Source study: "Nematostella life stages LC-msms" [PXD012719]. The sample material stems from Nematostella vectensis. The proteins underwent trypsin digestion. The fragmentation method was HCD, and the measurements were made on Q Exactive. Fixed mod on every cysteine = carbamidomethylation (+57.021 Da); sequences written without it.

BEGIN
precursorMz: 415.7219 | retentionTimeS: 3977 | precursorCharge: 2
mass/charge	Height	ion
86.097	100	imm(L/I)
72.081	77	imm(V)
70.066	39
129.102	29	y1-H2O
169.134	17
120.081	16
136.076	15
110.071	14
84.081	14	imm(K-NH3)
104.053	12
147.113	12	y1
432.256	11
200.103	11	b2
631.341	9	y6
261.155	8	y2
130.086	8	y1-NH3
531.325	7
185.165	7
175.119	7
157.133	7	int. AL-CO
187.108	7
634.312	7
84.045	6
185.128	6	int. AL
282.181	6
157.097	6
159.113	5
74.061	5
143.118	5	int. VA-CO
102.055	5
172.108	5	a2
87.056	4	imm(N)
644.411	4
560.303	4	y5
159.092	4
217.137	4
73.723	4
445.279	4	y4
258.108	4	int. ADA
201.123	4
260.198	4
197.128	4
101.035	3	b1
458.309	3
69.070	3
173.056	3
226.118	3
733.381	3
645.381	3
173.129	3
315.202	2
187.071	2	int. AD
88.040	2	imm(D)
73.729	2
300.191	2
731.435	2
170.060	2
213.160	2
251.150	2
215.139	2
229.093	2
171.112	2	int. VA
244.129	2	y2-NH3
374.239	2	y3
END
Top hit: (carb)-GVADALNK - likely, 75%; or another sequence or form - unlikely, 25%
Observed mass: 829.429 Da